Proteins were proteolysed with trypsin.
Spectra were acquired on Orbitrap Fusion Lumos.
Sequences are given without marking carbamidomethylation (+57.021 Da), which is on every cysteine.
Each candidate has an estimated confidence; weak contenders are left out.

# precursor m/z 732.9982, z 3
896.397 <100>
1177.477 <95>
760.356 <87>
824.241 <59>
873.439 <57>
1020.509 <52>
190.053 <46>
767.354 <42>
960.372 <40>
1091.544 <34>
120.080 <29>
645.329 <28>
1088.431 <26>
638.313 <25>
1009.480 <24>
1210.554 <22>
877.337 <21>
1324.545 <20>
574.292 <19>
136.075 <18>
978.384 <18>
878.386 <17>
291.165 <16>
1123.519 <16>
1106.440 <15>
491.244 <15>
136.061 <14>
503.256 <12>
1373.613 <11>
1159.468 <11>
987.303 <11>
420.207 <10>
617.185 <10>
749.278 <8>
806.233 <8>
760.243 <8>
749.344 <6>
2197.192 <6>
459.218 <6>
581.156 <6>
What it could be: {"M[Oxidation]PPYDEQTQAFIDAAQEAR": 0.98}
Calculated mass: 2195.9793 Da | Precursor error: -3.0 ppm | Intensity explained: 55% | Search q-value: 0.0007 | Order taken from the database: M1-E6, Q16-R19
Annotation: immonium F (120.080), immonium Y (136.075), y(4) (503.256), y(5) (574.292), y(6) (645.329), b(6) (749.278), y(7) (760.356), y(8) (873.439), b(7) (877.337), b(8)-H2O (960.372), b(8) (978.384), y(9) (1020.509), b(9)-H2O (1088.431), y(10) (1091.544), b(9) (1106.440), b(10)-H2O (1159.468), b(10) (1177.477), b(11) (1324.545)